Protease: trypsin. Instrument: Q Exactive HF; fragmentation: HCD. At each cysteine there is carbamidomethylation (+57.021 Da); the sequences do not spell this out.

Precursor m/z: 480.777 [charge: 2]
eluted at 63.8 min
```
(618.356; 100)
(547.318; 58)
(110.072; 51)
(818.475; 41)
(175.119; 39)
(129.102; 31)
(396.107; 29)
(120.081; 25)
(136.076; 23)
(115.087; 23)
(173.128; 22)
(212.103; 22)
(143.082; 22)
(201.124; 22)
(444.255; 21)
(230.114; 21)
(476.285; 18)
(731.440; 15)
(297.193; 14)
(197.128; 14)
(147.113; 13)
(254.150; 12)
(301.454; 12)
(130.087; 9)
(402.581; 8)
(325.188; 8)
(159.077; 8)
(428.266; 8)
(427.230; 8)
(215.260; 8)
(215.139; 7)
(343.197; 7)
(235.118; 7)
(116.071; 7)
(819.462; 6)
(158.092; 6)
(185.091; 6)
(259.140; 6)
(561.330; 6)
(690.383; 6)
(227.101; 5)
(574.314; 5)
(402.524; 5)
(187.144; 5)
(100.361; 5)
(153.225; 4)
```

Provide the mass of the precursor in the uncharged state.
It comes to 959.539 Da, via (m/z − 1.00728) × 2.

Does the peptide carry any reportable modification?
No, there is none to report.

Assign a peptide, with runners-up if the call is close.
  AASLAASLTR | 99%

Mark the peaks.
175.119 y1
476.285 y4
547.318 y5
618.356 y6
731.440 y7
818.475 y8
143.082 b2
230.114 b3
343.197 b4
158.092 y1-NH3
259.140 y2-NH3
212.103 b3-H2O
325.188 b4-H2O
115.087 a2
159.077 AS internal
173.128 SL-CO internal
187.144 LT-CO internal
197.128 LT-H2O internal
201.124 SL internal
215.139 LT internal

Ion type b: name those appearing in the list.
b2, b3 and b4.

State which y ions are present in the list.
y1, y4, y5, y6, y7 and y8.

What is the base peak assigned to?
The identity of the m/z 618.356 peak is y6: the last 6 residues (AASLTR), charge 1+.